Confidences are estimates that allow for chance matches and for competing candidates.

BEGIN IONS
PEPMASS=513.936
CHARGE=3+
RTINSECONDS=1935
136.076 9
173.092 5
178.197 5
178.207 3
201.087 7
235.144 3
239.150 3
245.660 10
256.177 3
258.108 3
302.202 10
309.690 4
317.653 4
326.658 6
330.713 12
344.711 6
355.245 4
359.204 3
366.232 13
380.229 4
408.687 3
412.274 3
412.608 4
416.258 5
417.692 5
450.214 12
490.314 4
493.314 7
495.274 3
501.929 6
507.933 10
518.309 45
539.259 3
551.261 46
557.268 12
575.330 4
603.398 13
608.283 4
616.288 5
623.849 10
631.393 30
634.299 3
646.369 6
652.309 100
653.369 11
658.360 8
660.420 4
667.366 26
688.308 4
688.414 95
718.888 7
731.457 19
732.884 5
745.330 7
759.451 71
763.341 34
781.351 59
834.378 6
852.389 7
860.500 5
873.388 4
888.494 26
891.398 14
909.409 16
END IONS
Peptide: VRVYLGAETTRSMG (secure, 99%)
Formula: C65H110N20O21S | Monoisotopic mass: 1538.7875 Da | Cleavages seen: 12 of 13 | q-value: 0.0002 | From protein: Photosystem I iron-sulfur center (psaC, Q6YXQ2) | Position in protein: 65-78 | Organism: Physcomitrium patens | Residues the ladder does not order: V1-R2
Annotated peaks:
* 136.08 = Imm-Y
* 173.09 = internal AE-CO
* 201.09 = internal AE
* 239.15 = b2-NH3
* 256.18 = b2
* 258.11 = internal GAE
* 317.65 = y6-H2O^2+
* 326.66 = y6^2+
* 344.71 = b6^2+
* 355.25 = b3
* 359.20 = internal TTR
* 380.23 = b7^2+
* 417.69 = y8-H2O^2+
* 450.21 = y4
* 490.31 = a4
* 495.27 = b9^2+
* 507.93 = precursor-H2O^3+
* 518.31 = b4
* 551.26 = y5
* 603.40 = a5
* 623.85 = b11^2+
* 631.39 = b5
* 634.30 = y6-H2O
* 652.31 = y6
* 658.36 = b12-H2O^2+
* 660.42 = a6
* 667.37 = b12^2+
* 688.41 = b6
* 731.46 = a7
* 732.88 = b13^2+
* 759.45 = b7
* 763.34 = y7-H2O
* 781.35 = y7
* 834.38 = y8-H2O
* 852.39 = y8
* 860.50 = a8
* 888.49 = b8
* 891.40 = y9-H2O
* 909.41 = y9

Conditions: Source organism: Physcomitrium patens. Conditions of this sample: material: gametophore; extract: endogenous peptides. Measurement was carried out with no protease digestion. Peptides were fragmented with HCD and the spectra were recorded on Q Exactive HF.